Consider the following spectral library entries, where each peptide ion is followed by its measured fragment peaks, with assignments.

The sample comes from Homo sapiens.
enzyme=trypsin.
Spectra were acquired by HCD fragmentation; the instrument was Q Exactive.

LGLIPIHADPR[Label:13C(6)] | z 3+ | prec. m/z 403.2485
110.072 95 imm(H)
120.082 29
136.076 26
137.117 17
143.118 63 a2+
171.113 94 b2+
171.138 14
173.129 37
181.140 112 y1+
183.150 47 int. IP-CO
199.181 42
209.104 18 int. HA
211.145 19 int. IP
260.183 26 y2-H2O+
261.167 41 y2-NH3+
269.170 13
277.188 34
278.193 999 y2+
284.199 42 b3+
301.162 30 y5++
306.119 34
324.132 156 int. HAD
348.204 28 int. PIH
350.183 15
371.243 28
381.251 14 int. GLIP
406.232 22 y7++
437.215 15 int. IHAD
447.201 15
465.207 13
516.263 15
521.352 31
534.269 237 int. PIHAD
589.313 16
591.313 14
601.316 36 y5+
606.405 17
647.351 35
811.452 127 y7+
817.461 48
Conf.: 99%

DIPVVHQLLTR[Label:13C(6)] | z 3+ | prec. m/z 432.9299
101.071 46 imm(Q)
110.072 159 imm(H)
120.081 95
136.076 54
137.117 35
141.102 41
143.118 64
155.127 34
156.102 83
166.061 36
169.134 335 int. PV-CO
173.129 37
181.139 83 y1+
197.129 282 int. PV
201.124 999 a2+
208.953 104
210.951 146
229.119 82 b2+
237.135 73 int. VH
252.180 38
266.126 33 int. HQ
281.161 62
282.187 33 y2+
296.198 40 int. PVV
309.705 48 y5-H2O++
351.217 43
356.892 98 y9+++
364.198 37
369.717 35
370.224 45
387.241 231 y6++
395.274 100 y3+
436.775 163 y7++
486.310 92 y8++
508.357 135 y4+
534.834 169 y9++
636.415 217 y5+
773.473 235 y6+
872.540 185 y7+
971.598 48
Conf.: 99%

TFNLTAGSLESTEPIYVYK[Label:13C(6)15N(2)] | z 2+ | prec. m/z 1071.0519
110.072 415
120.082 309 imm(F)
136.076 540 imm(Y)
143.118 353
155.128 307 y1+
171.114 315
183.150 288
200.140 261 int. NL-CO
221.129 522 a2+
228.135 654 int. NL
242.115 247
249.124 529 b2+
262.119 250 int. FN
311.172 257
318.191 579 y2+
363.168 912 b3+
374.205 386
417.260 315 y3+
473.279 317 int. PIYV
476.250 286 b4+
580.325 514 y4+
712.458 237
754.818 277
756.319 258
786.316 258
786.816 293
790.462 999 y6+
1107.589 428 y9+
1108.573 290
1236.625 390 y10+
1237.606 279
1493.764 737 y13+
1494.786 601
1511.653 370
1564.820 409 y14+
1565.805 460
1618.909 323
1619.941 348
1665.817 279
1666.877 331
Conf.: 99%

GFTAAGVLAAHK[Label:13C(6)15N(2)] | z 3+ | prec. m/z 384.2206
101.071 47
110.072 204 imm(H)
115.087 38
120.072 39
120.081 999 imm(F)
129.103 49
136.076 125
137.117 43 y1-H2O+
143.118 70
145.097 336 int. TA-CO
155.127 45 y1+
156.077 45
157.134 74
169.097 47
173.093 286 int. TA
177.103 607 a2+
205.098 110 b2+
209.103 55 int. AH
228.134 44 int. AGV
243.147 38
271.177 48
274.175 117 y5++
280.140 63 int. AAH
283.143 37
292.186 164 y2+
331.176 39
363.223 112 y3+
387.740 36 y8++
393.224 39 int. LAAH
434.261 234 y4+
456.267 67
487.224 51
487.274 38
547.346 196 y5+
583.297 43
586.300 51 b7-H2O+
620.345 39
671.386 41
703.434 152 y7+
774.474 177 y8+
Conf.: 99%

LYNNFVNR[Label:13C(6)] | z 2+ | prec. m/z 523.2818
110.072 127
119.369 39
120.081 112 imm(F)
128.108 39
129.102 146
132.805 36
136.076 999 imm(Y)
137.117 60
149.110 44
155.081 62
155.127 45
157.097 68
159.092 92
173.129 85
181.139 131 y1+
201.125 49
207.112 41
228.134 47
249.160 587 a2+
266.312 47
277.155 152 b2+
295.182 111 y2+
301.060 44
331.197 56
377.223 51 y3-NH3+
394.251 178 y3+
459.258 60
488.219 50 b4-NH3+
529.752 41
541.319 155 y4+
655.360 231 y5+
702.347 56
705.412 58
752.376 178 y6-NH3+
769.403 790 y6+
889.527 47
915.435 72 y7-NH3+
932.472 189 y7+
946.463 65
Conf.: 99%

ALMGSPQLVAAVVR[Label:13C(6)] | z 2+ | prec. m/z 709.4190
101.071 46 imm(Q)
104.053 233 imm(M)
110.072 56
120.081 93
136.076 98
157.134 349 a2+
181.139 115 y1+
183.149 120
185.129 334 b2+
187.145 134
189.070 53 int. MG
211.145 55
226.119 184 int. PQ
227.140 49
258.091 59 int. MGS-H2O
271.149 45
276.101 83 int. MGS
280.207 55 y2+
325.192 45
329.127 70
329.182 55
339.204 99 int. PQL
379.277 45 y3+
432.228 64
450.316 66 y4+
471.297 58 y9-NH3++
479.811 323 y9++
514.323 68 y10-H2O++
521.351 229 y5+
537.274 67
620.418 244 y6+
733.504 254 y7+
850.917 67
851.415 79
861.564 112 y8+
956.494 49
958.616 999 y9+
1045.647 120 y10+
1102.669 434 y11+
1233.712 188 y12+
Conf.: 99%